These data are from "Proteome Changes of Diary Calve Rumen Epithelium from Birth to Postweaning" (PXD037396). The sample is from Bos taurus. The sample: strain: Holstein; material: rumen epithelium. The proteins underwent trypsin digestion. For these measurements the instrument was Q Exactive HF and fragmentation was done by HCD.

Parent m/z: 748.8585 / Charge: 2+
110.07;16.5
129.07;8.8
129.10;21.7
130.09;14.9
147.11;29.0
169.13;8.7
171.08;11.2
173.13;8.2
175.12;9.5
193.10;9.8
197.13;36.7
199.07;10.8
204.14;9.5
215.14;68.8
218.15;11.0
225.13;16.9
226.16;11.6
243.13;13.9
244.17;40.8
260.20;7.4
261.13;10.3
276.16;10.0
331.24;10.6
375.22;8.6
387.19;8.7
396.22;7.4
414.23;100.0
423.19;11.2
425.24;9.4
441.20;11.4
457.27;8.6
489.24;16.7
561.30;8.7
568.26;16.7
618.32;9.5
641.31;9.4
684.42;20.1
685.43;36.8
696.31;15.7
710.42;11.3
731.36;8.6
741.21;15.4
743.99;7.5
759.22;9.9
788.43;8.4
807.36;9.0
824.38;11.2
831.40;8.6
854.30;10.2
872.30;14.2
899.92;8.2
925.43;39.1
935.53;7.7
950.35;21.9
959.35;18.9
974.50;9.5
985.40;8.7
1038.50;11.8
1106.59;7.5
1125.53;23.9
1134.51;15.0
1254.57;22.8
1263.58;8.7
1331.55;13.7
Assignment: EIESLTQQYEEK - 99%
Chemical formula: C64H101N15O26; Calculated monoisotopic mass: 1495.7042 Da; Precursor error: -1.2 ppm; Matched intensity: 34%; Cleavages seen: 9 of 11; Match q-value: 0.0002; Protein's organism: Bos taurus
Fragment annotation:
129.10  y1-H2O+
130.09  y1-NH3+
147.11  y1+
215.14  a2+
225.13  b2-H2O+
243.13  b2+
276.16  y2+
387.19  y3-H2O+
441.20  b4-H2O+
568.26  y4+
696.31  y5+
807.36  y6-NH3+
824.38  y6+
925.43  y7+
1038.50  y8+
1125.53  y9+
1254.57  y10+